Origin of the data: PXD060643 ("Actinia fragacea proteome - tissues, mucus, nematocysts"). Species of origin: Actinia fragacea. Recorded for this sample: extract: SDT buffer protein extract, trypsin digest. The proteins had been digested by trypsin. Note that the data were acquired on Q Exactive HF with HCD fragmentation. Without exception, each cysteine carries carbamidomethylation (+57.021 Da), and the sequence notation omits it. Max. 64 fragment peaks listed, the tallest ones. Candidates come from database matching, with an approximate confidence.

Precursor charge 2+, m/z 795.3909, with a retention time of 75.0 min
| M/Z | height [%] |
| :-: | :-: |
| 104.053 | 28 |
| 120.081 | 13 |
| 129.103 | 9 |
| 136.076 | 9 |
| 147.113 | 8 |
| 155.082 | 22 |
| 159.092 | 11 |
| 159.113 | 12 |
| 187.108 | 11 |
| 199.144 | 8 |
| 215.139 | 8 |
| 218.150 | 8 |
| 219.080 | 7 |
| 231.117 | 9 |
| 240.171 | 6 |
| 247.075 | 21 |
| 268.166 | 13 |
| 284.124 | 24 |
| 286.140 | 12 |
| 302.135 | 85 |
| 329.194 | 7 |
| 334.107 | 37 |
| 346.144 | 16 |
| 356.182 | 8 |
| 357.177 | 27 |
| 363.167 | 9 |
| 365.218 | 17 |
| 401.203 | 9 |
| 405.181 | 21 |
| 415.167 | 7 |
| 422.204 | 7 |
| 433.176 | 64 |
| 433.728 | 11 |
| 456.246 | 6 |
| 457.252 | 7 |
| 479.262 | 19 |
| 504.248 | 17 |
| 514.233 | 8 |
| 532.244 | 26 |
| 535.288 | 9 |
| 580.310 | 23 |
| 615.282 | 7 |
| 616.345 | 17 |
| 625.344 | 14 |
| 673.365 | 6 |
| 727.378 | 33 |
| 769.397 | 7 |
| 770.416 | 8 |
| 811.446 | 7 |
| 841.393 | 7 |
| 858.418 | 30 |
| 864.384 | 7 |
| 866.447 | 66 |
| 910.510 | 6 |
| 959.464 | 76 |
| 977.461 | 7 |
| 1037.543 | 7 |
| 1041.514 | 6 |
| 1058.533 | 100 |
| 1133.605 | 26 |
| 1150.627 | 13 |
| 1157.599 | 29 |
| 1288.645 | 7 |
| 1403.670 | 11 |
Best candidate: VSDMVVTMFTNFAK
Est. probability: 99%
Other contenders: none in contention
Mods: none
Error: +2.7 ppm
Intensity explained: 68%
Bonds covered: 12 of 13
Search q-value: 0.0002
Observed mass: 1588.767 Da
Identified fragments: imm. M (104.053), imm. F (120.081), y1-H2O (129.103), y1 (147.113), a2 (159.113), b2 (187.108), internal VV (199.144), y2 (218.150), internal DM-CO (219.080), internal MV (231.117), internal DM (247.075), b3-H2O (284.124), b3 (302.135), internal SDM (334.107), internal DMV (346.144), internal FTN (363.167), y3 (365.218), a4 (405.181), b4-H2O (415.167), b4 (433.176), y4 (479.262), a5 (504.248), b5-H2O (514.233), b5 (532.244), y5 (580.310), y6 (727.378), y7-NH3 (841.393), y7 (858.418), y8 (959.464), y9-NH3 (1041.514), y9 (1058.533), y10 (1157.599), y11 (1288.645), y12 (1403.670)